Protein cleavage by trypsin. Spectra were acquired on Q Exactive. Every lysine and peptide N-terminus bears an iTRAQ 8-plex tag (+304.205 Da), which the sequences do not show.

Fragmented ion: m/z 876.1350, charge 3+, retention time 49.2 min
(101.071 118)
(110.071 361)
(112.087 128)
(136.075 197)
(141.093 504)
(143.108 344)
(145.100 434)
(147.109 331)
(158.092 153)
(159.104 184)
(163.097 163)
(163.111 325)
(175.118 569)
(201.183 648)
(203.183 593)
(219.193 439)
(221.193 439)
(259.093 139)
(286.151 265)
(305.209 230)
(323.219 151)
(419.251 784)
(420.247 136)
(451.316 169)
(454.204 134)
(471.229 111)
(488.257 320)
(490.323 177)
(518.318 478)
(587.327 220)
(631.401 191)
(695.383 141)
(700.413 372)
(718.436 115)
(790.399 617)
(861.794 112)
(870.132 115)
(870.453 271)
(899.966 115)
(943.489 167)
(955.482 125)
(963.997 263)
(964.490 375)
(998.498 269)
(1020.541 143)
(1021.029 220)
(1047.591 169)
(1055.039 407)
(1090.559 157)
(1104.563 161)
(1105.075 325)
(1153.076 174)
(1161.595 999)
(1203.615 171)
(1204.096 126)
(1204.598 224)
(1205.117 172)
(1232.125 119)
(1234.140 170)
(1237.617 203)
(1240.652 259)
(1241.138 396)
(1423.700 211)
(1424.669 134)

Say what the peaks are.
101.071 → imm(Q)
112.087 → imm(R-NH3)
158.092 → y1-NH3
175.118 → y1
286.151 → y2-NH3
305.209 → tag ion
419.251 → b1
471.229 → y4-NH3
488.257 → y4
490.323 → a2
518.318 → b2
587.327 → y5
631.401 → b3
695.383 → b10^2
700.413 → y6
718.436 → b4
790.399 → y13^2
870.132 → precursor-H2O^3
870.453 → precursor-NH3^3
943.489 → y8
955.482 → b14-NH3^2
963.997 → b14^2
998.498 → y17^2
1020.541 → b15^2
1047.591 → b7
1055.039 → y18^2
1090.559 → y9
1104.563 → y19^2
1237.617 → y10
1423.700 → y12

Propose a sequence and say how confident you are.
{"NVLSLTDRGEFFNELVGQQR": "firm"}

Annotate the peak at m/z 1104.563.
m/z 1104.563 is labelled y19^2, which refers to the last 19 residues (VLSLTDRGEFFNELVGQQR), charge 2+.

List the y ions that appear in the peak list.
y1, y4, y5, y6, y8, y9, y10, y12, y13, y17, y18 and y19.

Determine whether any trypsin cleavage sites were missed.
1, C-terminal to R8.